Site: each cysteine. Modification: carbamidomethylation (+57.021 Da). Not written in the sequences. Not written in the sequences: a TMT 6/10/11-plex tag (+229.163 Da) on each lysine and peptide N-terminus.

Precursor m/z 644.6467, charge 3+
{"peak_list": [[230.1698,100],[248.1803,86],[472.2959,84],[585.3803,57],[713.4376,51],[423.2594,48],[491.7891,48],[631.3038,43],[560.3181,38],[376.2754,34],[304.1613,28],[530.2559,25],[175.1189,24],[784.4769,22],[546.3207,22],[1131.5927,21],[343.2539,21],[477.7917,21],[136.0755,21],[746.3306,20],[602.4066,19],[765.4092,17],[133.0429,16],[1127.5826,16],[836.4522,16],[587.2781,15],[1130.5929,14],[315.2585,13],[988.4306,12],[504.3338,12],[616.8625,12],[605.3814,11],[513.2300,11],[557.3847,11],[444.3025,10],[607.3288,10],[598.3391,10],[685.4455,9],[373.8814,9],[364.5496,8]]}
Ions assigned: 175.12 (y1), 304.16 (y2), 530.26 (y4), 631.30 (y5), 746.33 (y6), 988.43 (y8), 343.25 (b1), 472.30 (b2), 585.38 (b3), 713.44 (b4), 784.48 (b5), 513.23 (y4-NH3), 315.26 (a1), 444.30 (a2), 557.38 (a3), 685.45 (a4), 133.04 (C(cam) immonium), 230.17 (cleaved tag)
Best candidate: IELQACNQDTPEER
Assignment confidence: almost certain, 99%
Modified residues: only the fixed ones | Formula: C76[13C]4H131N22[15N]O30S | Theoretical neutral mass: 1930.9257 Da | Precursor mass error: -3.9 ppm | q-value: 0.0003 | Source protein: Insulin receptor (INSR, P06213) | Neutral mass: 1930.918 Da | Residues the ladder does not order: N7-Q8, P11-E12

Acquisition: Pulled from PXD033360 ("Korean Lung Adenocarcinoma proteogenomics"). This one is from Homo sapiens. Recorded for this sample: material: lung tissue; clinical group: never-smoker lung adenocarcinoma without EGFR or ALK alteration; extract: tryptic peptides, high-pH reversed-phase fraction, global proteome; fraction: 21. The digestion used trypsin. Recorded with HCD fragmentation (instrument: Q Exactive).